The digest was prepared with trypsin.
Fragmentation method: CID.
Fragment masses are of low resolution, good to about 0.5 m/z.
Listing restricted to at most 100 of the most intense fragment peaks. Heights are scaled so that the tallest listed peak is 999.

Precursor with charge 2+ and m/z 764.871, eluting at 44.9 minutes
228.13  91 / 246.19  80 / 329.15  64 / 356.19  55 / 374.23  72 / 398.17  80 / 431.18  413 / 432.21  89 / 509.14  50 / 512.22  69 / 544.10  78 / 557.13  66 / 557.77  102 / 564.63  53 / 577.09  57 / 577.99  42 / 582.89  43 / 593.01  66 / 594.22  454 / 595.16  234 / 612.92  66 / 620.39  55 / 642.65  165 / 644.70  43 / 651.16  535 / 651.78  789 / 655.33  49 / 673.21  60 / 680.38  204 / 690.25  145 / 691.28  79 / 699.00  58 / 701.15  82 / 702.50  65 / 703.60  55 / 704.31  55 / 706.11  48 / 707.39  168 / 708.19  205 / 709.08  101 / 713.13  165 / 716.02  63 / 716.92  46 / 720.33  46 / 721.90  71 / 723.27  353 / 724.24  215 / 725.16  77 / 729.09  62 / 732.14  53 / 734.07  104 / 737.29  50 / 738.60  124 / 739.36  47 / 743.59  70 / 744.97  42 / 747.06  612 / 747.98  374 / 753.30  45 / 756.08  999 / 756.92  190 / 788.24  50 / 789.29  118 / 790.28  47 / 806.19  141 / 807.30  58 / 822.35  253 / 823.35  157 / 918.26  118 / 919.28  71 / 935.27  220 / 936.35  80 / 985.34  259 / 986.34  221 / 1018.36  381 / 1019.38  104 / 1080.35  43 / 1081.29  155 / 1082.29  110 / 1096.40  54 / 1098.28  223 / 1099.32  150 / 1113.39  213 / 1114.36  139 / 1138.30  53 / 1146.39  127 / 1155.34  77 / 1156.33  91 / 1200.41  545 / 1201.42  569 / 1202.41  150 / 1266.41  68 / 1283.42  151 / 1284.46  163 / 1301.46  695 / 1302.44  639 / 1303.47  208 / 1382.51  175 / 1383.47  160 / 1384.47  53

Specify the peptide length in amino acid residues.
13 residues long.

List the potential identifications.
NLTSQM(+31.99)VEYGQVK - probable, 90%

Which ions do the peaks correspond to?
b2 or y2-H2O 228.13 | y2 246.19 | b3 329.15 | y3-H2O 356.19 | y3 374.23 | b4-H2O 398.17 | y4 431.18 | y4 iso1 432.21 | b5 544.10 | y9++ 557.13 | y5-NH3 577.09 | y5 594.22 | y5 iso1 595.16 | y11++ 651.78 | b6-NH3 690.25 | b6-NH3 iso1 691.28 | y12++ 708.19 | y6 723.27 | y6 iso1 724.24 | p-H2O++ 756.08 | b7-H2O 788.24 | b7-NH3 789.29 | b7-NH3 iso1 790.28 | b7 806.19 | b7 iso1 807.30 | y7 822.35 | y7 iso1 823.35 | b8-NH3 918.26 | b8-NH3 iso1 919.28 | b8 935.27 | b8 iso1 936.35 | y8 985.34 | b9-H2O 1080.35 | b9-NH3 1081.29 | b9-NH3 iso1 1082.29 | y9-NH3 1096.40 | b9 1098.28 | b9 iso1 1099.32 | y9 1113.39 | y9 iso1 1114.36 | b10-NH3 1138.30 | b10 1155.34 | y10 1200.41 | b11-NH3 1266.41 | b11 1283.42 | y11-NH3 1284.46 | y11 1301.46 | y11 iso1 1302.44 | b12 1382.51 | b12 iso1 1383.47

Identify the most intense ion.
Ion p-H2O++ is the peak at m/z 756.08: the whole peptide after loss of water.